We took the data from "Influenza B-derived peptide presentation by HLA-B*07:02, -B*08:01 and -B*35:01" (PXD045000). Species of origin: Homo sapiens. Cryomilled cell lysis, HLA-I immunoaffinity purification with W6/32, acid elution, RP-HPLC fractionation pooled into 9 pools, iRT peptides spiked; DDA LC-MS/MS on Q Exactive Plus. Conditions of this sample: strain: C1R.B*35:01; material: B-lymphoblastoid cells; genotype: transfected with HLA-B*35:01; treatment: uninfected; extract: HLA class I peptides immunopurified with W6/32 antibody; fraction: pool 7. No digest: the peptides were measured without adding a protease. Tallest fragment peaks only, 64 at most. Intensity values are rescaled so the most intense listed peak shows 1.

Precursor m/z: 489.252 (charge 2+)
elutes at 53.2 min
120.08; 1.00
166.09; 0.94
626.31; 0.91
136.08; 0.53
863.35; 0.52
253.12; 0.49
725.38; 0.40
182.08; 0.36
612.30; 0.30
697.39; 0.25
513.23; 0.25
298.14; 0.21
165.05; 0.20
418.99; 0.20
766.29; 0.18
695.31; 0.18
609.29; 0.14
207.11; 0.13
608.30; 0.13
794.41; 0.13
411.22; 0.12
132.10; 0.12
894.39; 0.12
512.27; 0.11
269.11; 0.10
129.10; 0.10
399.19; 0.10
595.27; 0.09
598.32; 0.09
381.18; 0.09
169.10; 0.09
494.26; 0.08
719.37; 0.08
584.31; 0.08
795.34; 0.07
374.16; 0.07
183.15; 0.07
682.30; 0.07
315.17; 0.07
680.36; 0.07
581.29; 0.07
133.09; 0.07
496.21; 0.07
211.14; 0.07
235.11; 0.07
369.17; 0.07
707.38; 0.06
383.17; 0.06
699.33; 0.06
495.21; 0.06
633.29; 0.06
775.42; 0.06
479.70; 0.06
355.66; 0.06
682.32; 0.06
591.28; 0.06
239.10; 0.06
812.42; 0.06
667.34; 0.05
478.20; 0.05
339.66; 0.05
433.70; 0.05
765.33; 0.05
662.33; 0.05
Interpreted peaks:
166.09,y(1)
253.12,y(2)
211.14,b(2)
411.22,b(4)
512.27,b(5)
626.31,b(6)
725.38,b(7)
812.42,b(8)
235.11,y(2)-H2O
494.26,b(5)-H2O
608.30,b(6)-H2O
609.29,b(6)-NH3
707.38,b(7)-H2O
794.41,b(8)-H2O
183.15,a(2)
598.32,a(6)
697.39,a(7)
169.10,PA internal
298.14,PAE internal
315.17,TNV internal
399.19,PAET internal
513.23,PAETN internal
612.30,PAETNV internal
120.08,imm. F
Ranking:
1. LPAETNVSF, probability 98%
PTMs: none
Calculated monoisotopic mass: 976.4866 Da
Intensity explained: 57%
Bond coverage: 6 of 8
Protein match: Methylcytosine dioxygenase TET1 (TET1, Q8NFU7)
Residues: 766-774
Organism: Homo sapiens
Neutral mass: 976.489 Da